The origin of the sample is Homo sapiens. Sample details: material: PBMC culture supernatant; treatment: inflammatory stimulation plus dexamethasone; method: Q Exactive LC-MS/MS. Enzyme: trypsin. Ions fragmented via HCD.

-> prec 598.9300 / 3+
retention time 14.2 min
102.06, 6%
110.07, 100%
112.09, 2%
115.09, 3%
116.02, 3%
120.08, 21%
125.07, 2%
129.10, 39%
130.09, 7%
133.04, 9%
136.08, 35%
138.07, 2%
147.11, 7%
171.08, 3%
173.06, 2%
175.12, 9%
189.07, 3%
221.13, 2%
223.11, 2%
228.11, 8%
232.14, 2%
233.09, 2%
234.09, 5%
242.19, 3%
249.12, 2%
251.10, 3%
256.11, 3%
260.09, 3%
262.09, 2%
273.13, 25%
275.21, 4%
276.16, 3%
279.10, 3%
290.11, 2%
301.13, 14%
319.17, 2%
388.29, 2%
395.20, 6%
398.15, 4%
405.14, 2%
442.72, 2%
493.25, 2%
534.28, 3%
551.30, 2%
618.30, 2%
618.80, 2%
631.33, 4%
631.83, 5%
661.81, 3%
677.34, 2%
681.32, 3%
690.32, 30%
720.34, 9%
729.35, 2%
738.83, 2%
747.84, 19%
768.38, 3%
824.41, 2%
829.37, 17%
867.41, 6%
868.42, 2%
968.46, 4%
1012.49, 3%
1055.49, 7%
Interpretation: HYDGSYSTFGERYGR (99%)
Modifications: none
Elemental formula: C79H107N23O26
Backbone bonds with an ion: 11 of 14
Species: Homo sapiens
What each peak is:
immonium E: 102.06
immonium H: 110.07
immonium R-NH3: 112.09
immonium F: 120.08
immonium Y: 136.08
int(DG): 173.06
y1: 175.12
int(TF-CO): 221.13
int(SY-CO): 223.11
y2: 232.14
int(SY-H2O): 233.09
int(TF): 249.12
int(SY): 251.10
int(DGS): 260.09
a2: 273.13
y4(2+): 276.16
int(YD): 279.10
b2: 301.13
y3: 395.20
b3-H2O: 398.15
y7(2+): 442.72
y8(2+): 493.25
y4-NH3: 534.28
y4: 551.30
y10(2+): 618.30
y10(2+)+i: 618.80
y11(2+): 661.81
y12-H2O(2+): 681.32
y12(2+): 690.32
y6-NH3: 720.34
y13-H2O(2+): 738.83
y13(2+): 747.84
y14(2+): 829.37
y7-NH3: 867.41
y8-NH3: 968.46
y9-NH3: 1055.49